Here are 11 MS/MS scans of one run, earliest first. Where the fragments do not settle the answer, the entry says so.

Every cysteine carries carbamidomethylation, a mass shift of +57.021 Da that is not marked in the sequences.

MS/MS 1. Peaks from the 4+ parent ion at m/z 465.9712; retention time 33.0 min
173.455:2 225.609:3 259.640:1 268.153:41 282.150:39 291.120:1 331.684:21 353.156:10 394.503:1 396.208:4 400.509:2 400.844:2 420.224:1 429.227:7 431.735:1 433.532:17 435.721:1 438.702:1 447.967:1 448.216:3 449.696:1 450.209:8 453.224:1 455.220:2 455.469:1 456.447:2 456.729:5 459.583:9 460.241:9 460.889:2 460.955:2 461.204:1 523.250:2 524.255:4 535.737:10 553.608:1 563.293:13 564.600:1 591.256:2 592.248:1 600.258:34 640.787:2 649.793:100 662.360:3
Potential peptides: {"HTNPIVEN(deam)GQTHPCQK": "favoured", "HTNPIVENGQ(deam)THPCQK": "outside chance", "HTNPIVENGQTHPCQ(deam)K": "outside chance"}
The fragments leave the site open.
Protein match: Transportin-3 (Tnpo3, Q6P2B1)
Assignments, assuming the first: 225.609 = b4(2+), 282.150 = b5(2+), 331.684 = b6(2+), 353.156 = b3, 396.208 = b7(2+), 400.509 = y10(3+), 400.844 = y10(3+) iso1, 433.532 = y11(3+), 450.209 = b4, 535.737 = y9(2+), 563.293 = b5, 591.256 = y10-18(2+), 600.258 = y10(2+), 640.787 = y11-18(2+), 649.793 = y11(2+), 662.360 = b6

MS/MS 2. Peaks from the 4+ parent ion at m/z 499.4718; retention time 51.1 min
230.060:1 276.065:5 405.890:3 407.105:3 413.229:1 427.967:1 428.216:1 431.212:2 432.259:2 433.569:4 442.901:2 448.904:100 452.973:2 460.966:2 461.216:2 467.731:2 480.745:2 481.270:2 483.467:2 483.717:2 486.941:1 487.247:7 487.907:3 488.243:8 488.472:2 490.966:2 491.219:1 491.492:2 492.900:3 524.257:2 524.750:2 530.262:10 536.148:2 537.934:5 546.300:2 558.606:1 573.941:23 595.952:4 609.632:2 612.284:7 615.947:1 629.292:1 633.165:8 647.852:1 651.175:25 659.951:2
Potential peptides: {"CDMEDERVVS(fo)TERGQR": "uncertain", "CDMEDERVVST(fo)ERGQR": "outside chance"}
The fragments leave the site open.
Protein match: Ras-related protein Rab-3C (Rab3c, P62823)
Assignments, assuming the first: 276.065 = b2, 405.890 = y10(3+), 407.105 = b3, 431.212 = y7(2+), 448.904 = y11(3+), 480.745 = y8(2+), 487.247 = y12(3+), 530.262 = y13(3+), 536.148 = b4, 573.941 = y14(3+), 612.284 = y15(3+), 633.165 = b5-18, 651.175 = b5

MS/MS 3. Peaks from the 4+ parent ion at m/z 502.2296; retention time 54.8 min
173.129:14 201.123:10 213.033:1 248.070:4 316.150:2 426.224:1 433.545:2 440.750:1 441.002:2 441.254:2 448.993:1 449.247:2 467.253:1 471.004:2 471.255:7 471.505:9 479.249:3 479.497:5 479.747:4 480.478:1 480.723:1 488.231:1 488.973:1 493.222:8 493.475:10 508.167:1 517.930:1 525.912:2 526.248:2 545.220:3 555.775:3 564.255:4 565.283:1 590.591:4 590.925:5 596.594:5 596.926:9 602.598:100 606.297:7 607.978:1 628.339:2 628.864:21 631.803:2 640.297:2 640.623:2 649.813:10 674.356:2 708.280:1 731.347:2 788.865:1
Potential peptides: {"SLDNN(deam)YSTLNERGDHNR": "favoured", "SLDN(deam)NYSTLNERGDHNR": "outside chance"}
The fragments leave the site open.
Protein match: Catenin delta-1 (Ctnnd1, P30999)
Assignments, assuming the first: 173.129 = a2, 201.123 = b2, 316.150 = b3, 426.224 = y3, 433.545 = y11(3+), 508.167 = int DNN(deam)Y, 545.220 = b5, 555.775 = y9(2+), 564.255 = y14(3+), 602.598 = y15(3+), 606.297 = y10(2+), 640.297 = y16(3+), 649.813 = y11(2+), 708.280 = b6, 731.347 = y12(2+), 788.865 = y13(2+)

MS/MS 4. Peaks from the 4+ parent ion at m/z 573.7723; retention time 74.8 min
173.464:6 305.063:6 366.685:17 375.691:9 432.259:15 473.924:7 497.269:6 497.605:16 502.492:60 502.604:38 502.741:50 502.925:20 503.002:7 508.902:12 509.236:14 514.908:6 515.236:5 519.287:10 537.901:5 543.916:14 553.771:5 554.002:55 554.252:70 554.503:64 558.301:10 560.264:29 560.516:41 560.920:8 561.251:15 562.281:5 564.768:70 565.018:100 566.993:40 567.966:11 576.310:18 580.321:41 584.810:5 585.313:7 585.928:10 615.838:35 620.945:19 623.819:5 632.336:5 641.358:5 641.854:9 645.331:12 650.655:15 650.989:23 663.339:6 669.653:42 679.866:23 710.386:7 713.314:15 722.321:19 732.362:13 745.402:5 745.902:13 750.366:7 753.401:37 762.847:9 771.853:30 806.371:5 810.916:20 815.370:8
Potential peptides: {"IHDLREQMMN(deam)SSVSSGSGSLR": "uncertain", "IHDLREQ(deam)MMNSSVSSGSGSLR": "outside chance"}
The fragments leave the site open.
Assignments, assuming the first: 366.685 = y8-18(2+), 375.691 = y8(2+), 432.259 = y4, 514.908 = b13(3+), 519.287 = y5, 543.916 = b14(3+), 558.301 = y6-18, 561.251 = y12-17(2+), 576.310 = y6, 620.945 = b17(3+), 645.331 = y7-18, 663.339 = y7, 713.314 = b12-18(2+), 722.321 = b12(2+), 732.362 = y8-18, 750.366 = y8, 762.847 = b13-18(2+), 771.853 = b13(2+), 806.371 = b14-18(2+), 815.370 = b14(2+)

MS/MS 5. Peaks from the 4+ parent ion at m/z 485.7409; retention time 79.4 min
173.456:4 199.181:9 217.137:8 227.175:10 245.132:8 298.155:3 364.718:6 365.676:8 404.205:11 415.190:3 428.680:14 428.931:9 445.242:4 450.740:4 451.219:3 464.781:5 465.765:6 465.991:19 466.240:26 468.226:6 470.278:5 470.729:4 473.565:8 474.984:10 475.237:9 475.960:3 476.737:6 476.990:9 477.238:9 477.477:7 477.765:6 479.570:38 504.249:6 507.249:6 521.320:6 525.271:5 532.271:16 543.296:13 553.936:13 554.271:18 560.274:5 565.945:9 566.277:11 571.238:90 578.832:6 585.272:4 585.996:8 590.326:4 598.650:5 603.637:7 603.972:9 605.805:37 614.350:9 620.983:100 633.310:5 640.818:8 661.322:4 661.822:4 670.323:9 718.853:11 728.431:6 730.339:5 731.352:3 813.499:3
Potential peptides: {"MLASTPEFYQVCHTKK": "favoured"}
Assignments: 217.137 = a2, 245.132 = b2, 298.155 = b3-18, 404.205 = y9(3+), 450.740 = y7(2+), 479.570 = y11(3+), 504.249 = b5, 532.271 = y8(2+), 565.945 = y14(3+), 566.277 = y14(3+) iso1, 603.637 = y15(3+), 603.972 = y15(3+) iso1, 605.805 = y9(2+), 661.322 = y10-18(2+), 661.822 = y10-17(2+), 670.323 = y10(2+), 718.853 = y11(2+), 730.339 = b7

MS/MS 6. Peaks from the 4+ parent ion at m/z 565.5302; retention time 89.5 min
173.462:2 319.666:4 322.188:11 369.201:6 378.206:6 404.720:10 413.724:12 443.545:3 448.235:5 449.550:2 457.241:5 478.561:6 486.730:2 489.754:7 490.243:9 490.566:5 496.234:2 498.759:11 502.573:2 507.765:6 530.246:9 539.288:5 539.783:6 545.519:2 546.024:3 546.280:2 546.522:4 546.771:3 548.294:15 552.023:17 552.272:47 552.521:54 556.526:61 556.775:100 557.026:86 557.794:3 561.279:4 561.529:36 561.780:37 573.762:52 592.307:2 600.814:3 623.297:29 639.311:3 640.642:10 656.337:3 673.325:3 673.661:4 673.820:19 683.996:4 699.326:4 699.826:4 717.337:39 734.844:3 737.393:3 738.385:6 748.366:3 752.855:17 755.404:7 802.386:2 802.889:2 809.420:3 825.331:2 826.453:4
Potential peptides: {"QIREEVASTVSSSYRN(deam)EFR": "probable"}
Protein match: Microtubule-associated protein 6 (Map6, Q7TSJ2)
Residues the ladder does not order: Q1-I2, R3-E5, S13-E17, F18-R19
Assignments: 319.666 = b5-18(2+), 322.188 = y2, 369.201 = b6-18(2+), 378.206 = b6(2+), 404.720 = b7-18(2+), 413.724 = b7(2+), 448.235 = b8-18(2+), 449.550 = y11(3+), 457.241 = b8(2+), 478.561 = y12(3+), 486.730 = y7(2+), 498.759 = b9-18(2+), 507.765 = b9(2+), 530.246 = y8(2+), 548.294 = b10-18(2+), 561.279 = prec-17(4+), 573.762 = y9(2+), 592.307 = b11-17(2+), 600.814 = b11(2+), 623.297 = y10(2+), 639.311 = b5-17, 656.337 = b5, 673.325 = y17(3+), 673.661 = y17(3+) iso1, 673.820 = y11(2+), 717.337 = y12(2+), 737.393 = b6-18, 738.385 = b6-17, 752.855 = y13(2+), 755.404 = b6, 802.386 = y14(2+), 802.889 = y14(2+) iso1, 809.420 = b7-17

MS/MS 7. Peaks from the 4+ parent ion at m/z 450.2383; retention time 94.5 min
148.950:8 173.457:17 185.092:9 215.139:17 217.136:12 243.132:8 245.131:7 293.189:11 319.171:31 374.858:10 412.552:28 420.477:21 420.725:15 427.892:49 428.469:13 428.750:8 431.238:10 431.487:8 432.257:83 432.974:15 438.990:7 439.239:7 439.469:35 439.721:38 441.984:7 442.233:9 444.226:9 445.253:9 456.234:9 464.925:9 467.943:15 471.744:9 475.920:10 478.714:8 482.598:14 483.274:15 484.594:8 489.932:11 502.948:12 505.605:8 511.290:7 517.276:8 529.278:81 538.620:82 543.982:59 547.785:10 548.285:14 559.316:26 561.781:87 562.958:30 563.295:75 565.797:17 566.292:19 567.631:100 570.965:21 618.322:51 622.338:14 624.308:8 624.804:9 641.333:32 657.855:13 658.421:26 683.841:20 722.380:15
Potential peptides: {"PSFGKPLEEHLMISGR": "secure"}
Protein match: Rho GTPase-activating protein 44 (Arhgap44, Q5SSM3)
Residues the ladder does not order: F3-K5, P6-E8, E9-H10, S14-R16
Assignments: 185.092 = b2, 215.139 = int LE-28, 217.136 = int LM-28, 243.132 = int LE, 245.131 = int LM, 319.171 = y3, 374.858 = b10(3+), 412.552 = b11(3+), 427.892 = y11(3+), 432.257 = y4, 456.234 = b12(3+), 471.744 = y8(2+), 517.276 = b5, 538.620 = y14(3+), 561.781 = b10(2+), 563.295 = y5, 567.631 = y15(3+), 618.322 = b11(2+), 641.333 = y11(2+), 683.841 = b12(2+)

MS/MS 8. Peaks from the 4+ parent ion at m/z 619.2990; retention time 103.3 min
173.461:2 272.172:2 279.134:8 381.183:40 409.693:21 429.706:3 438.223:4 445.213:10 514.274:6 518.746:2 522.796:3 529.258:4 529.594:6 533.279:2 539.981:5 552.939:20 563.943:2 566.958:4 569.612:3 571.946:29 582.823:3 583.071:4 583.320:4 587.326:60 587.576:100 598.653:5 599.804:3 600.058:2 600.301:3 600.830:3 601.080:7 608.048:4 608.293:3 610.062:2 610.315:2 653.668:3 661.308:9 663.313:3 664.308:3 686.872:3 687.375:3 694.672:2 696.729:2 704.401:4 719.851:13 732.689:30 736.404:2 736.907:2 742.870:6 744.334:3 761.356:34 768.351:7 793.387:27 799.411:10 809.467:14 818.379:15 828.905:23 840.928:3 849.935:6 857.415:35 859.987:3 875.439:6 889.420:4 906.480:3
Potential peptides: {"HLSDSLDPPHEPLFAGPDRNPY": "probable"}
Protein match: Disks large-associated protein 4 (Dlgap4, B1AZP2)
Residues the ladder does not order: H1-D7, P8-P12, D18-R19, P21-Y22
Assignments: 279.134 = y2, 381.183 = y6(2+), 409.693 = y7(2+), 445.213 = y8(2+), 518.746 = y9(2+), 529.258 = b14(3+), 529.594 = b14(3+) iso1, 552.939 = b15(3+), 569.612 = y15(3+), 571.946 = b16(3+), 583.320 = int PLFAGP, 663.313 = b12(2+), 664.308 = y5, 694.672 = b19(3+), 719.851 = b13(2+), 732.689 = b20(3+), 744.334 = y6-17, 761.356 = y6, 768.351 = b7, 793.387 = b14(2+), 818.379 = y7, 828.905 = b15(2+), 857.415 = b16(2+), 889.420 = y8

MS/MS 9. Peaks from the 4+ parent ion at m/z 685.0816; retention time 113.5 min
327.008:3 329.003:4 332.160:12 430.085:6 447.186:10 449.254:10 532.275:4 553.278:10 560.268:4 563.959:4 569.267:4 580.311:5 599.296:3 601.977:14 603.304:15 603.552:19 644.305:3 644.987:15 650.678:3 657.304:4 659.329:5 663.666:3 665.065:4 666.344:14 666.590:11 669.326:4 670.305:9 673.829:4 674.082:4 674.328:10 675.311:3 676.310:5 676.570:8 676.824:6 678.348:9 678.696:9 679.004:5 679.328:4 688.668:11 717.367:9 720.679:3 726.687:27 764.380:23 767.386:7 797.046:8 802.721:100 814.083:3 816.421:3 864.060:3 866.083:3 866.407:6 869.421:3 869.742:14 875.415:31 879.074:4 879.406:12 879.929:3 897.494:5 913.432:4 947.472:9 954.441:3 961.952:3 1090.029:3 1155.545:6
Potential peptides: {"IW(diox)DLNMENRPVETYQVHEYLR": "probable"}
Protein match: Serine/threonine-protein phosphatase 2A 55 kDa regulatory subunit B alpha isoform (Ppp2r2a, Q6P1F6)
Residues the ladder does not order: P10-V11, E12-V16, E18-R21
Assignments: 332.160 = b2, 447.186 = b3, 532.275 = a4, 560.268 = b4, 563.959 = y13(3+), 580.311 = y4, 601.977 = y14(3+), 644.987 = y15(3+), 669.326 = y10(2+), 688.668 = y16(3+), 717.367 = y5, 726.687 = y17(3+), 764.380 = y18(3+), 767.386 = y12(2+), 802.721 = y19(3+), 875.415 = y20(3+)

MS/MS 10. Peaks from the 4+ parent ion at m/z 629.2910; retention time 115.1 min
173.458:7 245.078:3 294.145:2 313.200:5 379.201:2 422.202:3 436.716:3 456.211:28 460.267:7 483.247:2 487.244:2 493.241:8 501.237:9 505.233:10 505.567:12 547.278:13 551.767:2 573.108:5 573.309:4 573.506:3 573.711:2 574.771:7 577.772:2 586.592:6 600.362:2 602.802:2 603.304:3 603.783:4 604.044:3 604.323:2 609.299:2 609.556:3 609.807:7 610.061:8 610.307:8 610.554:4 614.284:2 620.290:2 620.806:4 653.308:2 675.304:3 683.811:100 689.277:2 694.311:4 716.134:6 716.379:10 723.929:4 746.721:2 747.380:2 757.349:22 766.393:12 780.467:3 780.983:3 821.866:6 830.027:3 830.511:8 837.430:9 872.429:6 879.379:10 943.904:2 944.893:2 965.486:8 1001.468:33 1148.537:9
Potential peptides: {"(carb)-LRFPAEDEFPDLSSHNNHM(ox)AK": "outside chance"}
Assignments: 245.078 = int ED, 313.200 = b2, 379.201 = b6(2+), 436.716 = b7(2+), 456.211 = y12(3+), 460.267 = b3, 501.237 = b8(2+), 505.233 = y13(3+), 505.567 = y13(3+) iso1, 574.771 = b9(2+), 577.772 = y10(2+), 586.592 = y15(3+), 675.304 = y12-17(2+), 683.811 = y12(2+), 689.277 = int PAEDEF, 757.349 = y13(2+), 821.866 = y14(2+), 872.429 = b7, 879.379 = y15(2+), 943.904 = y16(2+), 1001.468 = b8, 1148.537 = b9

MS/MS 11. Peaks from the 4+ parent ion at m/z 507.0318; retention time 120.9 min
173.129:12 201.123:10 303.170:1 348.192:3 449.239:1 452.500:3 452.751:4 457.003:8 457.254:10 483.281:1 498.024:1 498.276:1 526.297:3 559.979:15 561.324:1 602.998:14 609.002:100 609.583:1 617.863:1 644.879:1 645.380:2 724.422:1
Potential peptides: {"SLFTENVLAHPCIVLRR": "probable"}
Protein match: Mitochondrial outer membrane protein SLC25A46 (Slc25a46, Q9CQS4)
Residues the ladder does not order: S1-L2, N6-V7, A9-R17
Assignments: 173.129 = a2, 201.123 = b2, 348.192 = b3, 449.239 = b4, 457.003 = y15(4+), 457.254 = y15(4+) iso1, 483.281 = y12(3+), 526.297 = y13(3+), 559.979 = y14(3+), 561.324 = y9(2+), 609.002 = y15(3+), 617.863 = y10(2+), 724.422 = y12(2+)

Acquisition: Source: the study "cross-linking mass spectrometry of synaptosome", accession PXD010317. Taxon: Mus musculus. Cross-linking mass spectrometry with the MS-cleavable cross-linker DSSO was used to map protein-protein interactions and complex architecture in synaptosome and microsome fractions from mouse hippocampus and cerebellum. Each preparation was fractionated by strong cation exchange and the later, higher-charged fractions were analysed by LC-MS. Experimental condition: run type: fraction series; strain: C57BL/6; material: hippocampus; extract: synaptosome fraction; treatment: DSSO cross-linking; fraction: SCX fraction 19. The proteins were cleaved with trypsin. Recorded with CID fragmentation (instrument: LTQ Orbitrap Elite).